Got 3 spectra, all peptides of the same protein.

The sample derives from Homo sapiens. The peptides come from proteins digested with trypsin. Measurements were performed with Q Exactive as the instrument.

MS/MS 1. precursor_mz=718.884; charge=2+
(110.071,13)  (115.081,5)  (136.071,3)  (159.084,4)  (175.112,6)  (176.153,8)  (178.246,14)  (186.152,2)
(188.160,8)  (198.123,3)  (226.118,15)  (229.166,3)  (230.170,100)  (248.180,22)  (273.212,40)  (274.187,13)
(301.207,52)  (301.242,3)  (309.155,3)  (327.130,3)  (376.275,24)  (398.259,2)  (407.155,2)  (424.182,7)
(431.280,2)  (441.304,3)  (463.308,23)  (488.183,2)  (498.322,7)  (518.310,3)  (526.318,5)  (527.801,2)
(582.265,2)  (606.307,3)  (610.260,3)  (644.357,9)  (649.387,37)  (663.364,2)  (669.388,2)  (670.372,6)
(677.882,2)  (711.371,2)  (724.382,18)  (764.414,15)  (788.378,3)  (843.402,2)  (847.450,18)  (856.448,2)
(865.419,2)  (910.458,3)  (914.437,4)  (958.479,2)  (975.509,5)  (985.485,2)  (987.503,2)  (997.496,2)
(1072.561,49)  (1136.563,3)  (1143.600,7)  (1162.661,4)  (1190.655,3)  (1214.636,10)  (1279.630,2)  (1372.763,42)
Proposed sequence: (tmt)-APQM(ox)DWSK(tmt) (confidence 99%)
Labelled peaks: 230.170 = intact tag; 273.212 = a1+; 301.207 = b1+; 376.275 = y1+; 398.259 = b2+; 463.308 = y2+; 488.183 = internal PQM(ox)D; 498.322 = a3+; 526.318 = b3+; 649.387 = y3+; 724.382 = b5-CH4SO+; 764.414 = y4+; 788.378 = b5+; 847.450 = y5-CH4SO+; 910.458 = b6-CH4SO+; 975.509 = y6-CH4SO+; 997.496 = b7-CH4SO+; 1072.561 = y7-CH4SO+; 1136.563 = y7+

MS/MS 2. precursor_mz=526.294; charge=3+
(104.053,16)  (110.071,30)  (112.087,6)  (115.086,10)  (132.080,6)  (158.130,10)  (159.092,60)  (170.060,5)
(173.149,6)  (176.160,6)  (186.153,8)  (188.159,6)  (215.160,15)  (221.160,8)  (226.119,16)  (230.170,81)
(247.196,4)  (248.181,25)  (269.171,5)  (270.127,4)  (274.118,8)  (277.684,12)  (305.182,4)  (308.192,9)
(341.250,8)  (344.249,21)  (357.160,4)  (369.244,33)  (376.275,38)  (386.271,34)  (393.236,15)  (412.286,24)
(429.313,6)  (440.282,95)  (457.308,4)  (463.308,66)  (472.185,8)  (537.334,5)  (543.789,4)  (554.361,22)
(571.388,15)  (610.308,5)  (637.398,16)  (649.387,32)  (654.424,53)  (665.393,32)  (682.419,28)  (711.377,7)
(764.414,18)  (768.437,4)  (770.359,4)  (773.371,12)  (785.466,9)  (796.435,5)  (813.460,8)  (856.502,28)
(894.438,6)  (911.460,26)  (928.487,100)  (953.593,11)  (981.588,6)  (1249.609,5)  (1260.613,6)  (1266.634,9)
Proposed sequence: (tmt)-RAPQMDWSK(tmt) (confidence 99%)
Labelled peaks: 104.053 = imm. M; 112.087 = imm. R-NH3; 159.092 = imm. W; 226.119 = internal PQ; 230.170 = intact tag; 269.171 = b3-NH3++; 274.118 = internal WS; 277.684 = b3++; 357.160 = internal PQM; 376.275 = y1+; 386.271 = b1+; 429.313 = a2+; 440.282 = b2-NH3+; 457.308 = b2+; 463.308 = y2+; 472.185 = internal PQMD; 537.334 = b3-NH3+; 554.361 = b3+; 649.387 = y3+; 654.424 = a4+; 665.393 = b4-NH3+; 682.419 = b4+; 764.414 = y4+; 785.466 = a5+; 796.435 = b5-NH3+; 813.460 = b5+; 911.460 = b6-NH3+; 928.487 = b6+

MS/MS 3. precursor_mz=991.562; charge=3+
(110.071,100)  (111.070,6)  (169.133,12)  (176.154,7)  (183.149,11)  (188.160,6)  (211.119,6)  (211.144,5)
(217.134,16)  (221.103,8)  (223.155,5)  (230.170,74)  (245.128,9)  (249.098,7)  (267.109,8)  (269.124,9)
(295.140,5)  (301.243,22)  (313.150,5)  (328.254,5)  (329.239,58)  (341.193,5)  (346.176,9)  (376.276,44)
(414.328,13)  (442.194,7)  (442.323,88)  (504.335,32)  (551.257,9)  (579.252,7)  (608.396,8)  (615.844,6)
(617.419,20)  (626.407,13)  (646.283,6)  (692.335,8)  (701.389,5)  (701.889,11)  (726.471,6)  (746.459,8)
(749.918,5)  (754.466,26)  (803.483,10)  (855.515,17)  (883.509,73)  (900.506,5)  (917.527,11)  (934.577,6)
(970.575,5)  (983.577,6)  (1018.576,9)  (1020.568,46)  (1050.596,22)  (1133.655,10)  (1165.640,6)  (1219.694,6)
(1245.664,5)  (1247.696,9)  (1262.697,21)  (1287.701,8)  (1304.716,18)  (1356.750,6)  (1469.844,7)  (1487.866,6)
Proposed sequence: (tmt)-VIPSQEHLNGPLPVPFTNGEIQK(tmt) (confidence 99%)
Labelled peaks: 110.071 = imm. H; 183.149 = internal IP-CO; 211.144 = internal IP; 217.134 = internal PF-CO; 230.170 = intact tag; 245.128 = internal PF; 249.098 = internal EH-H2O; 267.109 = internal EH; 269.124 = internal NGP; 295.140 = internal PSQ-H2O; 301.243 = a1+; 313.150 = internal PSQ; 329.239 = b1+; 346.176 = internal PFT; 376.276 = y1+; 414.328 = a2+; 442.194 = internal PSQE; 442.323 = b2+; 504.335 = y2+; 579.252 = internal PSQEH; 608.396 = b4-H2O+; 615.844 = b9-NH3++; 617.419 = y3+; 626.407 = b4+; 646.283 = internal PFTNGE; 692.335 = internal PSQEHL; 701.389 = b11++; 726.471 = a5+; 746.459 = y4+; 754.466 = b5+; 803.483 = y5+; 855.515 = a6+; 883.509 = b6+; 900.506 = y6-NH3+; 917.527 = y6+; 1018.576 = y7+; 1020.568 = b7+; 1133.655 = b8+; 1165.640 = y8+; 1219.694 = a9+; 1245.664 = y9-NH3+; 1247.696 = b9+; 1262.697 = y9+; 1287.701 = b10-NH3+; 1304.716 = b10+

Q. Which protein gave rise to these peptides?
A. Na(+)/H(+) exchange regulatory cofactor NHE-RF1 (NHERF1, O14745).

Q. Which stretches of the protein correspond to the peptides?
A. VIPSQEHLNGPLPVPFTNGEIQK (244-266), RAPQMDWSK (342-350), APQMDWSK (343-350).

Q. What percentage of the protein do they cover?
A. In residues: 32 of 358, or 9%.